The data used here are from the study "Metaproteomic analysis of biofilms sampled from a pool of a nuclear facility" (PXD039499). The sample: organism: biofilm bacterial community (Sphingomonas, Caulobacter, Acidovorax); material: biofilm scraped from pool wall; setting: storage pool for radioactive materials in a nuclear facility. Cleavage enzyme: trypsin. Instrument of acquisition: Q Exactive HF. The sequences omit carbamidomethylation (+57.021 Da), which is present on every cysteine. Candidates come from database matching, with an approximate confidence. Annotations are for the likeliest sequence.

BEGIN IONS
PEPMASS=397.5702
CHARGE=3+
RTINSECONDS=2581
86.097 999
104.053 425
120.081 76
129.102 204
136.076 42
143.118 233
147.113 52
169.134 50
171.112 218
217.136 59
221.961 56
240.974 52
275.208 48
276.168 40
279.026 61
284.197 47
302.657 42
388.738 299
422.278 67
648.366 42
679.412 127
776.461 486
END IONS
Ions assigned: imm L/I = 86.097, imm M = 104.053, imm F = 120.081, y1-H2O = 129.102, a2 = 143.118, y1 = 147.113, b2 = 171.112, y2 = 275.208, internal FK = 276.168, b3 = 284.197, y7²⁺ = 388.738, y3 = 422.278, y6 = 679.412, y7 = 776.461
Ranking:
1. IGIMPGSIFKK: 0.99
Molecular formula: C56H95N13O13S; Explained intensity: 89%; Bonds covered: 7 of 10; Neutral mass: 1189.689 Da; Stretches of unproven order: I1-G2, G6-I8